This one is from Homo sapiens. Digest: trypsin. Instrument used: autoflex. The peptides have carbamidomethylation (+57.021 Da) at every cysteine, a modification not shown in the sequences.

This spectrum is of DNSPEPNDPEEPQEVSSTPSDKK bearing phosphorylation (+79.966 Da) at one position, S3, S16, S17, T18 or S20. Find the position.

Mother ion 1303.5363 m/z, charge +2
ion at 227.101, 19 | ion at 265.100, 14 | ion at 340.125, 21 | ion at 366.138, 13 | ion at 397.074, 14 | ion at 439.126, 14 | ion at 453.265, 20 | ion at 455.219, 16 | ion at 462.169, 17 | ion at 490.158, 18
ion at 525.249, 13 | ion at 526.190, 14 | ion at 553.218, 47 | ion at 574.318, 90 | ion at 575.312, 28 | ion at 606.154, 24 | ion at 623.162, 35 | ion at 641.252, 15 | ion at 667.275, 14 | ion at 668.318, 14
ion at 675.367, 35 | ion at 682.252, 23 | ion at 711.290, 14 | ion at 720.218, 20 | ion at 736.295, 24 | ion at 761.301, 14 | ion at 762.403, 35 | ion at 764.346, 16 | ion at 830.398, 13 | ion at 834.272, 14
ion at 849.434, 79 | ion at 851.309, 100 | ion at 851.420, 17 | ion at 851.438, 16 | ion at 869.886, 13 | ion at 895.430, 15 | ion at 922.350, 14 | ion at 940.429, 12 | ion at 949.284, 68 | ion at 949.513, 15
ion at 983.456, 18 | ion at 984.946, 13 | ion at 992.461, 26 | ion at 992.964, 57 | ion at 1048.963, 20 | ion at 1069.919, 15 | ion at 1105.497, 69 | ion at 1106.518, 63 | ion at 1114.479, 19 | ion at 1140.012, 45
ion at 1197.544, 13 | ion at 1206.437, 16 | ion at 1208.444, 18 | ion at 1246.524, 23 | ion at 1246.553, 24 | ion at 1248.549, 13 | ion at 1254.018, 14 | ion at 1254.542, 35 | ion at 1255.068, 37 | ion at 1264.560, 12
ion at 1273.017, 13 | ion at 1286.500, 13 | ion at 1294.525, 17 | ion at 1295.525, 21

Modification site S3, peptide DNS[+79.9663]PEPNDPEEPQEVSSTPSDKK. Modification at S3 explains y8+ at 849.434, b8+ at 949.284 and y20++ at 1105.497; modification at S16 does not. Evidence: y8+ at 849.434, b8+ at 949.284 and y20++ at 1105.497. Fits S3. Does not fit S17. A modification at S3 accounts for y8+ at 849.434, b8+ at 949.284 and y20++ at 1105.497, whereas one at T18 does not.

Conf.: 0.99
Assignments:
int(PE)	227.101
b3+	397.074
y5+	574.318
b5-NH3+	606.154
b5+	623.162
y6+	675.367
b6+	720.218
b7-H3PO4+	736.295
y7+	762.403
b7+	834.272
y8+	849.434
b8-H3PO4+	851.309
b8+	949.284
y18-H2O++	983.456
y18++	992.461
y18++ M+1	992.964
y20++	1105.497
y21-H3PO4++	1140.012
b11-H3PO4+	1206.437
parent-H3PO4++	1254.542
parent-H2O++	1294.525